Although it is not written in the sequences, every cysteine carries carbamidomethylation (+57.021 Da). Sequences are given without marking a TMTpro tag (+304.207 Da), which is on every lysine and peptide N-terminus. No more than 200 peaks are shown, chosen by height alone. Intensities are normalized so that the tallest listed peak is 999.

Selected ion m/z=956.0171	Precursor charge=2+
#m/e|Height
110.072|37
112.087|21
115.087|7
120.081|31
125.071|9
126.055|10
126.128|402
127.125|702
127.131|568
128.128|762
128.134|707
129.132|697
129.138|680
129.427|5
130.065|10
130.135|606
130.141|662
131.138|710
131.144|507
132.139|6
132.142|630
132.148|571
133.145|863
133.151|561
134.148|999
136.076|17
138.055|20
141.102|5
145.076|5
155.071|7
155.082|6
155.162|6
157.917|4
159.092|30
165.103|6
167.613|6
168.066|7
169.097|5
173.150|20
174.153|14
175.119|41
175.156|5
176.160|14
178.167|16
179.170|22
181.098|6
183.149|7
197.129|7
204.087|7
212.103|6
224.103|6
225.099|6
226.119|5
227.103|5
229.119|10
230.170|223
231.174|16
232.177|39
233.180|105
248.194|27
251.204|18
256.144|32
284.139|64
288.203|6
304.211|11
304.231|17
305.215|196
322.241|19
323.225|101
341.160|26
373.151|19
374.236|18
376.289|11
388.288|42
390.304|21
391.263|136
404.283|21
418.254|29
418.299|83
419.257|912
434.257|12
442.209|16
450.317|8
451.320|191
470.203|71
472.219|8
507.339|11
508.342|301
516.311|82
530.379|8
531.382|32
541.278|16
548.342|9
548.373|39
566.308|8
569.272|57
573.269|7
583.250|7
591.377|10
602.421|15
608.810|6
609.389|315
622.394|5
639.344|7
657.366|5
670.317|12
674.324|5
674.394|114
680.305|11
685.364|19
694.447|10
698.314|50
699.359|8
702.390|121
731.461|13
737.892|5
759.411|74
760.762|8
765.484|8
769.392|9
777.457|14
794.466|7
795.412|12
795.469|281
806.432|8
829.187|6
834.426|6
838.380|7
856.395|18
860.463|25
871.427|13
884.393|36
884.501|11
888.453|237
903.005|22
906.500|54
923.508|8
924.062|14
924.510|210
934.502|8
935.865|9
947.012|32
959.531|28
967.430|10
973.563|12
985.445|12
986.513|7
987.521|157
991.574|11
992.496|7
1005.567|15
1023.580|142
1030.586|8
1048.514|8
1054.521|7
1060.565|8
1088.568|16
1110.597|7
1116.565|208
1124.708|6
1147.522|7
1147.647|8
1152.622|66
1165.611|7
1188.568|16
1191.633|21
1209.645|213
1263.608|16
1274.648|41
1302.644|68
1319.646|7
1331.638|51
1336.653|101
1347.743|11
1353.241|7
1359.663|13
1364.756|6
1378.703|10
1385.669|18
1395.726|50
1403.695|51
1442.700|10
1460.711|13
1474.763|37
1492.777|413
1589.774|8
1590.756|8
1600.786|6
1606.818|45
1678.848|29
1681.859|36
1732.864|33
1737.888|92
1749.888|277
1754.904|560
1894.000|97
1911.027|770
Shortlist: {"NPWGEVEWTGK": 0.99}
Mods: only the fixed ones
Formula: C76[13C]14H133N17[15N]4O24
Calculated mass: 1910.0183 Da
Precursor error: +0.7 ppm
Share of listed intensity explained: 84%
Bonds covered: 10 of 10
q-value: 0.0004
Organism: Python bivittatus
Precursor neutral mass: 1910.020 Da
Order not fixed by the main ion series: none
Peak labels: {"451.320": "y1 +K", "508.342": "y2 +G", "609.389": "y3 +T", "795.469": "y4 +W", "924.510": "y5 +E", "1023.580": "y6 +V", "1152.622": "y7 +E", "1209.645": "y8 +G", "1395.726": "y9 +W", "1492.777": "y10 +P", "419.257": "b1 +N", "516.311": "b2 +P", "702.390": "b3 +W", "759.411": "b4 +G", "888.453": "b5 +E", "987.521": "b6 +V", "1116.565": "b7 +E", "1302.644": "b8 +W", "1403.695": "b9 +T", "1460.711": "b10 +G", "591.377": "y3-H2O", "777.457": "y4-H2O", "906.500": "y5-H2O", "1005.567": "y6-H2O", "1191.633": "y8-H2O", "1378.703": "y9-NH3", "1474.763": "y10-H2O", "737.892": "y10-H2O^2", "685.364": "b3-NH3", "871.427": "b5-NH3", "1385.669": "b9-H2O", "1442.700": "b10-H2O", "391.263": "a1", "674.394": "a3", "860.463": "a5", "959.531": "a6", "1088.568": "a7", "1274.648": "a8", "947.012": "p-H2O^2", "1911.027": "p", "229.119": "int. EV", "256.144": "int. PW-CO", "284.139": "int. PW", "341.160": "int. PWG", "373.151": "int. WGE", "470.203": "int. PWGE", "472.219": "int. WGEV", "569.272": "int. PWGEV", "698.314": "int. PWGEVE", "159.092": "imm. W", "305.215": "whole tag", "126.128": "reporter", "127.125": "reporter", "127.131": "reporter", "128.128": "reporter", "128.134": "reporter", "129.132": "reporter", "129.138": "reporter", "130.135": "reporter", "130.141": "reporter", "131.138": "reporter", "131.144": "reporter", "132.139": "reporter", "132.142": "reporter", "132.148": "reporter", "133.145": "reporter", "133.151": "reporter", "134.148": "reporter"}

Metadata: The sample is from Python bivittatus. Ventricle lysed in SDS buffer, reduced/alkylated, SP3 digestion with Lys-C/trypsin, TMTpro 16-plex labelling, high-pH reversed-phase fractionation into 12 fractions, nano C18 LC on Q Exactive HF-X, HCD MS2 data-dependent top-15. Sample conditions: material: heart ventricle tissue; mixed: pooled feeding timepoints (TMT multiplex). For digestion, trypsin was used. The data come from Q Exactive HF-X. Multiply charged fragments may be listed at their singly charged m/z, since the data were charge-deconvoluted.